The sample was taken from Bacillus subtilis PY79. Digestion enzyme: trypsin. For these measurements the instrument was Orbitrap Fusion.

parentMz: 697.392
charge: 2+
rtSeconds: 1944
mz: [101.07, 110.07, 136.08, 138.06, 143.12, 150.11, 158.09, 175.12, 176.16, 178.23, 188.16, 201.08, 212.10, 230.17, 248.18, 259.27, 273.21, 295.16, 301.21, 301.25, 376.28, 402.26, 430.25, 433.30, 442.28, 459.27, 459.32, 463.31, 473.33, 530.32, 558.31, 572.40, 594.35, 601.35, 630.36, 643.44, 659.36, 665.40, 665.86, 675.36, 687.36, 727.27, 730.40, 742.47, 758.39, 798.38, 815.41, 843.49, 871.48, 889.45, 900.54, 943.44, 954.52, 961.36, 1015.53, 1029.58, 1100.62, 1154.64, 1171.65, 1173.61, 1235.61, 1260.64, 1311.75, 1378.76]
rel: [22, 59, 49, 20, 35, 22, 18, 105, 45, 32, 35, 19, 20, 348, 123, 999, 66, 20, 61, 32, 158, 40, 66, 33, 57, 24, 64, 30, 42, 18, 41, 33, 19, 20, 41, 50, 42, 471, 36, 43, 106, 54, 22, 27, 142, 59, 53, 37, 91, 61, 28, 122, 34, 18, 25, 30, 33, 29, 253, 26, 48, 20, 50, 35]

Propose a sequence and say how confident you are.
{"[TMT6plex]-AEQEALM[Oxidation]K[TMT6plex]": "99%"}

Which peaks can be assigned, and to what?
101.07 → imm. Q
230.17 → whole tag
273.21 → a1+
301.21 → b1+
376.28 → y1+
402.26 → a2+
430.25 → b2+
459.32 → y2-CH4SO+
530.32 → a3+
558.31 → b3+
572.40 → y3-CH4SO+
643.44 → y4-CH4SO+
659.36 → a4+
665.40 → precursor-CH4SO++
687.36 → b4+
730.40 → a5+
758.39 → b5+
843.49 → a6+
871.48 → b6+
900.54 → y6-CH4SO+
954.52 → b7-CH4SO+
1029.58 → y7-CH4SO+

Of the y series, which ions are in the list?
y1.

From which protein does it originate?
Sodium, potassium, lithium and rubidium/H(+) antiporter (nhaK, O32212), residues 492 to 499.

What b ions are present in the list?
b1, b2, b3, b4, b5 and b6.